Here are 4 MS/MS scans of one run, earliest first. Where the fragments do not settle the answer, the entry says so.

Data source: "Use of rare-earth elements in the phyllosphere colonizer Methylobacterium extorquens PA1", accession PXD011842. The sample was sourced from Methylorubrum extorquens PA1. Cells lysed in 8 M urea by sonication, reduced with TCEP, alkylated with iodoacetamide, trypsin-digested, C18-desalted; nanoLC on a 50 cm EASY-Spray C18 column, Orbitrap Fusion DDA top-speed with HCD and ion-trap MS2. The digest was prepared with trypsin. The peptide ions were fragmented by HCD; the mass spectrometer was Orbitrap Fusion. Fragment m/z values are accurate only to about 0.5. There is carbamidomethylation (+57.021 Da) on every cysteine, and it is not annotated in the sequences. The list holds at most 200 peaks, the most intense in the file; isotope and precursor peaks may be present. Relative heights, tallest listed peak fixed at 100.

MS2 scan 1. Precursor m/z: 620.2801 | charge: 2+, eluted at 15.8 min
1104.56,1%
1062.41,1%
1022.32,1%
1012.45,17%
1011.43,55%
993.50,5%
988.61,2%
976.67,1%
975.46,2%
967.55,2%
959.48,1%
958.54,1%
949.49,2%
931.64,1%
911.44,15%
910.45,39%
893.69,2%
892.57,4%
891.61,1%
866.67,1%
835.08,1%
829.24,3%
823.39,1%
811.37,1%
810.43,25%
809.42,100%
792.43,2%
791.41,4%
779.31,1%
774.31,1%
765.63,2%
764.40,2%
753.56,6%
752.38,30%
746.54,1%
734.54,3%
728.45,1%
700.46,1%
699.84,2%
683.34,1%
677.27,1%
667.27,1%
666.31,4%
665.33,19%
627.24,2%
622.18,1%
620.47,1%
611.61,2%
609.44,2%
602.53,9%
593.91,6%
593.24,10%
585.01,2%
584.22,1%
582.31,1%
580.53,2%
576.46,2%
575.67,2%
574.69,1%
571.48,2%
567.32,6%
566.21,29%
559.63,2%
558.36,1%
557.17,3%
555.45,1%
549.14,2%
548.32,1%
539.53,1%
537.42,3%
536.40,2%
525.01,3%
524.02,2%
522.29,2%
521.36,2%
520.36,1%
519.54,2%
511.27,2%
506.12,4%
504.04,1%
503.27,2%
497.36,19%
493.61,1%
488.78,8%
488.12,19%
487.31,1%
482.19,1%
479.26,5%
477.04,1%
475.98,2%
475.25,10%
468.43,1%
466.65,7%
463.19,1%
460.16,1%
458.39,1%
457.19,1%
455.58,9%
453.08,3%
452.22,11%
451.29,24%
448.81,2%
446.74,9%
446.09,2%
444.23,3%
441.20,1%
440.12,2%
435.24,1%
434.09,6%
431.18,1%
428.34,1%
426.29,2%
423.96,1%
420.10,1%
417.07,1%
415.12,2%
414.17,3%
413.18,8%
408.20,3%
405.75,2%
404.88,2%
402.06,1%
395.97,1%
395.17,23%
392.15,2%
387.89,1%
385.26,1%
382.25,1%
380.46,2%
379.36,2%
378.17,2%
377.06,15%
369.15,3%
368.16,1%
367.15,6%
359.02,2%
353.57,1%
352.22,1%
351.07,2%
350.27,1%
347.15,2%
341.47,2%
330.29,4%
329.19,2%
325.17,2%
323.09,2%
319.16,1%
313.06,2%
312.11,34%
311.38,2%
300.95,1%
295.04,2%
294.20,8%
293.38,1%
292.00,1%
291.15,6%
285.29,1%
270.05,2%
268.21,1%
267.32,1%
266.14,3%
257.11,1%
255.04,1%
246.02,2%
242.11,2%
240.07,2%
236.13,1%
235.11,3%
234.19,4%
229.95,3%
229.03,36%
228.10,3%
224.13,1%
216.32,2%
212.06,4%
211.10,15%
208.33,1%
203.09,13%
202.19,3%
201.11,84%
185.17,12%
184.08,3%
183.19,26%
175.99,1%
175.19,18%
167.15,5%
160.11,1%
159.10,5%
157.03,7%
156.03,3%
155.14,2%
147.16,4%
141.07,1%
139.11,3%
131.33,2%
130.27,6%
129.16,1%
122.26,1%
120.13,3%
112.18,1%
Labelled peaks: -
Sequences that fit: no peptide assigned

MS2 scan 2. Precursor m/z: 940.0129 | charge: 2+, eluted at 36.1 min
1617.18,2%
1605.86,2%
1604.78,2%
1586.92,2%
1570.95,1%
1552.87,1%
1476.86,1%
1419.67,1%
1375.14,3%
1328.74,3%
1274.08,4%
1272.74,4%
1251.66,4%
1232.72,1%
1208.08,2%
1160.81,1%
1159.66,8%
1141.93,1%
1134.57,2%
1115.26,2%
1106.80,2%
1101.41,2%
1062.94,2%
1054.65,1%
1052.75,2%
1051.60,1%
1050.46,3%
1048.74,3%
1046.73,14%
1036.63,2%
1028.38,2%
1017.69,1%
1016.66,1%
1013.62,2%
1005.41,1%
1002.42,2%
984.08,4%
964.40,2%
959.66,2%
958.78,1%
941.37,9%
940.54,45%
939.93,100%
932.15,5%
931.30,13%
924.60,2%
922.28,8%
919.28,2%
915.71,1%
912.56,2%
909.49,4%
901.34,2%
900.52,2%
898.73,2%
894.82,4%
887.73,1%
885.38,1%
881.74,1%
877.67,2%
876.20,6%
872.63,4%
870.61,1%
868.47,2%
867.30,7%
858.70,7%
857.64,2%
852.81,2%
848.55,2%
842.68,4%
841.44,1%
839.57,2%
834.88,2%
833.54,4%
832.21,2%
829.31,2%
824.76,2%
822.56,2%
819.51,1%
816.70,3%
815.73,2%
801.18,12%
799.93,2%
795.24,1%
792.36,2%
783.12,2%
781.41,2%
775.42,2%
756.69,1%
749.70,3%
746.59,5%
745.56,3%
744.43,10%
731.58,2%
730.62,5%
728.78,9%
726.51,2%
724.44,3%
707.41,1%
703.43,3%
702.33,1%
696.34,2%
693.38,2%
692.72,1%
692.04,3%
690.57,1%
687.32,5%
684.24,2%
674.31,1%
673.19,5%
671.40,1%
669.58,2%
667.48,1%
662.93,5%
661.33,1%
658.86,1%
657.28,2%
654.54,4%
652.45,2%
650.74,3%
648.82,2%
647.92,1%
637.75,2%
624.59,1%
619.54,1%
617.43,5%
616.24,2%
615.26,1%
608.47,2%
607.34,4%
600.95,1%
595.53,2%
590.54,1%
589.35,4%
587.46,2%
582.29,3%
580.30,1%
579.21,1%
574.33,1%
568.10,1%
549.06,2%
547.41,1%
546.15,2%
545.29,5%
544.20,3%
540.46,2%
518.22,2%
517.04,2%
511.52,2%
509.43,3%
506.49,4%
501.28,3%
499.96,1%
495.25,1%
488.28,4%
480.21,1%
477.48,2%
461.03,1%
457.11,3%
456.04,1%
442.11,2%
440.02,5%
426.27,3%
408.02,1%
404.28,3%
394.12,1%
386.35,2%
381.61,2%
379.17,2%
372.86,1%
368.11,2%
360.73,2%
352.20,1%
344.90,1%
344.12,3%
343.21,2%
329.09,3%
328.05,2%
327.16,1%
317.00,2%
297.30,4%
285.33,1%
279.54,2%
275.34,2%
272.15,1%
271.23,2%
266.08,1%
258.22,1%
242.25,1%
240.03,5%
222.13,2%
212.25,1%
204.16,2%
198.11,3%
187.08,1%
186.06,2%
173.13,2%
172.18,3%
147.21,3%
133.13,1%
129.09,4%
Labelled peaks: -
Sequences that fit: unknown

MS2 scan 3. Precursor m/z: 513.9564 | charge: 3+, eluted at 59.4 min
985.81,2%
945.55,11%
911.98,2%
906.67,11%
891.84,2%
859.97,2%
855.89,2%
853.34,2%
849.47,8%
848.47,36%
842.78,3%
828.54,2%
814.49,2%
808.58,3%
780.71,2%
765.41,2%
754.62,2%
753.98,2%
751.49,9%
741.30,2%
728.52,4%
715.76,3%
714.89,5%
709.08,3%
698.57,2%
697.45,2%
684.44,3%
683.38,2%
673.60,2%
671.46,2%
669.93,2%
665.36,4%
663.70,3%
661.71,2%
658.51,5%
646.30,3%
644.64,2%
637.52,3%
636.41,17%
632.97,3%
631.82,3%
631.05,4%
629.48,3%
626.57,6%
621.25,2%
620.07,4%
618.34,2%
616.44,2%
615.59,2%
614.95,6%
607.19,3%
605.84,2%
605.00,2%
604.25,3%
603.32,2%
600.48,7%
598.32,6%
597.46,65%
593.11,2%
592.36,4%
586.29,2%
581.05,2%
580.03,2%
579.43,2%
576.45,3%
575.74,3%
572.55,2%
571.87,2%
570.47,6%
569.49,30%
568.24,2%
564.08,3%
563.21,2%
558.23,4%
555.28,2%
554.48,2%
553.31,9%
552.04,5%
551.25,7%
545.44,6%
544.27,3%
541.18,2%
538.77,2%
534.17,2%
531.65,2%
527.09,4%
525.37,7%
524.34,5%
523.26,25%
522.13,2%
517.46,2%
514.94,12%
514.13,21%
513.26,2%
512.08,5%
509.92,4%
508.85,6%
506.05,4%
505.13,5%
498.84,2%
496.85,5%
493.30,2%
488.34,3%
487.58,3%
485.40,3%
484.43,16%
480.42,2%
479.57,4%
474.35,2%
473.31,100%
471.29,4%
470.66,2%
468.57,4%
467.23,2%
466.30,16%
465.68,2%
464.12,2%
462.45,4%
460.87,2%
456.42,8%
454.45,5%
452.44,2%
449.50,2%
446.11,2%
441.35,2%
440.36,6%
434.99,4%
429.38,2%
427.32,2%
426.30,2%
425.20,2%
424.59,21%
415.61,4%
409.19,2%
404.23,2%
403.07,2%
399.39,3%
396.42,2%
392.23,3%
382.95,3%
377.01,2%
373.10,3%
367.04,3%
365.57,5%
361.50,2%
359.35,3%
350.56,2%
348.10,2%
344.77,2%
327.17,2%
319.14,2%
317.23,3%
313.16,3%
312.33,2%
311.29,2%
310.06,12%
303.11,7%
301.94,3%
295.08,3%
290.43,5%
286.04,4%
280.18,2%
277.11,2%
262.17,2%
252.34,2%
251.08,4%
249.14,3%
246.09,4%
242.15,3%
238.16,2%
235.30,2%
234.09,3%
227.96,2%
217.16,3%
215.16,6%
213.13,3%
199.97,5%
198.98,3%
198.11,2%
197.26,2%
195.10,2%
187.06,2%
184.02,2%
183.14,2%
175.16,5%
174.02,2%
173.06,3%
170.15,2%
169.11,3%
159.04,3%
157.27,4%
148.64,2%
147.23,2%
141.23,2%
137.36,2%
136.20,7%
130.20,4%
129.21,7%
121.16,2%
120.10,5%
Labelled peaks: -
Sequences that fit: unidentified

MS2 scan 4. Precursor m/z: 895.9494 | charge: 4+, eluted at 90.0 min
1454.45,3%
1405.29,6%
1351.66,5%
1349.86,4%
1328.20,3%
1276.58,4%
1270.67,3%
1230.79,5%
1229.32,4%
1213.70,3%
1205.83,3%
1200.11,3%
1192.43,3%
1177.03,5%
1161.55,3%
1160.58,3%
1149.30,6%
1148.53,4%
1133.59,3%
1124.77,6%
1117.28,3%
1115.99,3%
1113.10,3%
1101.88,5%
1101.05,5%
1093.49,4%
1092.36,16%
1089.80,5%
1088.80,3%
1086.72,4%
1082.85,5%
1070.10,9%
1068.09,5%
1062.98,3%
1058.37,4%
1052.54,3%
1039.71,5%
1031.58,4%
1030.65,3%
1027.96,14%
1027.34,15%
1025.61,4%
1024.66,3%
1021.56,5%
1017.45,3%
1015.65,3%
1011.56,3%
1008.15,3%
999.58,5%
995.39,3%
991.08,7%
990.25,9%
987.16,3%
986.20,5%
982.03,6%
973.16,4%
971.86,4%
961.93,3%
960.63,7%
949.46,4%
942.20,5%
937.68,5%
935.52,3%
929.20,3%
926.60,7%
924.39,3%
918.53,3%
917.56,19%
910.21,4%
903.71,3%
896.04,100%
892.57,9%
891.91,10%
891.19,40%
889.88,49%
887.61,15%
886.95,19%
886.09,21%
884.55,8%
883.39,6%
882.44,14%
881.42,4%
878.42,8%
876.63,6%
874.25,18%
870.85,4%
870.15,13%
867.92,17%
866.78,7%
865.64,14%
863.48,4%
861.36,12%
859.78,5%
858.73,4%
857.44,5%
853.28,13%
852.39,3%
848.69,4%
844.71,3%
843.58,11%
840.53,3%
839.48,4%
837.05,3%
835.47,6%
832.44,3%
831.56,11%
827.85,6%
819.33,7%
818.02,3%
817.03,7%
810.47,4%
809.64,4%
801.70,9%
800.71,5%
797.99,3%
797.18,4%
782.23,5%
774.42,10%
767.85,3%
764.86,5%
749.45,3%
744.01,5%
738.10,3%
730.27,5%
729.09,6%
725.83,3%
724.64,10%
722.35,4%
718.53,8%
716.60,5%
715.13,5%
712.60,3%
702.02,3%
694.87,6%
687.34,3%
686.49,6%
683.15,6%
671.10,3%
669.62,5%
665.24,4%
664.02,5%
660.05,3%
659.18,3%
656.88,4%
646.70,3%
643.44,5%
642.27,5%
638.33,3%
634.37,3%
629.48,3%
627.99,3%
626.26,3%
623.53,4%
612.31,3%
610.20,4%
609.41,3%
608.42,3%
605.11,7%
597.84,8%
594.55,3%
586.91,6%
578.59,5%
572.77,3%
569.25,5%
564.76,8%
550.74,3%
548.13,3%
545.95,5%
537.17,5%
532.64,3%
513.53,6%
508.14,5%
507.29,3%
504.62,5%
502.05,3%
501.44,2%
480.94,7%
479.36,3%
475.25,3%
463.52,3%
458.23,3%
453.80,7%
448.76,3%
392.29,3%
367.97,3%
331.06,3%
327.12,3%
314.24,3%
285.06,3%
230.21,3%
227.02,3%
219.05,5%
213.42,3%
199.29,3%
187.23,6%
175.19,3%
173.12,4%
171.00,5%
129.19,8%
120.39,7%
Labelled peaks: -
Sequences that fit: unidentified